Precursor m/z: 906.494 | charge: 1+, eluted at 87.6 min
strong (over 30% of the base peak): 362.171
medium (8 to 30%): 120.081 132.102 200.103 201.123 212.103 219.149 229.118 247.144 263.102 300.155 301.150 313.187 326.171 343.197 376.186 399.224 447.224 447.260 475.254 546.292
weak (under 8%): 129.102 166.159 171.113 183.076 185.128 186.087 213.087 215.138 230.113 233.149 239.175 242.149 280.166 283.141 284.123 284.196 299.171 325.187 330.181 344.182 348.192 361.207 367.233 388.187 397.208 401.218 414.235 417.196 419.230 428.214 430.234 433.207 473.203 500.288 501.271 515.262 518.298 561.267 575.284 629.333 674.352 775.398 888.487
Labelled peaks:
132.102,y1+
233.149,y2+
361.207,y3+
247.144,b2+
362.171,b3+
475.254,b4+
546.292,b5+
674.352,b6+
775.398,b7+
215.138,y2-H2O+
343.197,y3-H2O+
414.235,y4-H2O+
219.149,a2+
447.260,a4+
518.298,a5+
888.487,p-H2O+
283.141,int(AQT-H2O)
300.155,int(DLA)
301.150,int(AQT)
313.187,int(LAQ)
376.186,int(FDL)
428.214,int(DLAQ)
447.224,int(FDLA)
120.081,immonium F
First choice: VFDLAQTL (secure)
Mods: none
Molecular formula: C42H67N9O13
Calculated monoisotopic mass: 905.4858 Da
Backbone bonds with an ion: 6 of 7
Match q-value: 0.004
Protein match: Guanine nucleotide exchange factor VAV3 (VAV3, Q9UKW4)
Protein positions: 30-37
Taxon: Homo sapiens
Measured neutral mass: 905.487 Da
Order taken from the database: V1-F2

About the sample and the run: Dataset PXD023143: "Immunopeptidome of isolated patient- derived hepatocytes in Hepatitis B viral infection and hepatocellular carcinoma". The sample is from Homo sapiens. The sample: extract: HLA-I bound peptides (immunoprecipitation). Which protease was used? None; the peptides were measured undigested. Mass spectrometer: Orbitrap Fusion Lumos. Fragmentation method: HCD.